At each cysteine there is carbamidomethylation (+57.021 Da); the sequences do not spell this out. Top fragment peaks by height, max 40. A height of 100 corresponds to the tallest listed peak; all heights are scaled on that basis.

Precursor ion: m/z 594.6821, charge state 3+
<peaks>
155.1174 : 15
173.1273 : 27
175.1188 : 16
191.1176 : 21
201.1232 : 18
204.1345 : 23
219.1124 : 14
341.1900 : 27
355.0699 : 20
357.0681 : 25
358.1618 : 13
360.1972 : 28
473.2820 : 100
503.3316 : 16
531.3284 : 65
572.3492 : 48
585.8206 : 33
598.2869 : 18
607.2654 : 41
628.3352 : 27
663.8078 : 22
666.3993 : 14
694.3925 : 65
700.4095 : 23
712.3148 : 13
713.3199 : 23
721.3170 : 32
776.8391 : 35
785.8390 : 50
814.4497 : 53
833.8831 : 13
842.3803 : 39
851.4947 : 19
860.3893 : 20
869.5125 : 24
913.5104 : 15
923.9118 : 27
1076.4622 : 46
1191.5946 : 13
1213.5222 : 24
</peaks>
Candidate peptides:
1) VKLAAVDATVNQVLANR (confidence 90%)
PTMs: none | Elemental formula: C77H136N24O24 | Precursor mass error: +4.8 ppm | Intensity explained: 28% | Backbone bonds with an ion: 7 of 16 | Neutral mass: 1781.024 Da | Order not shown by the fragments: V1-T9, A15-N16
Fragment matches:
y4 473.2820
y7 814.4497
y5 572.3492
y3 360.1972
b9 869.5125
y6 700.4095
b9-H2O 851.4947
y1 175.1188
y8 913.5104
Another precursor seems to contribute: KLAFAYLEDLHSEFDEQHGK (4+), giving y2 204.1345, y3 341.1900, b5 531.3284, b6 694.3925, y6 713.3199, y7 860.3893, y9 1076.4622, y10 1213.5222

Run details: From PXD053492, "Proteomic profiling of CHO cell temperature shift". Sample origin: Cricetulus griseus. Proteins were subjected to digestion with trypsin. The instrument was Orbitrap Eclipse, and the fragmentation method was HCD.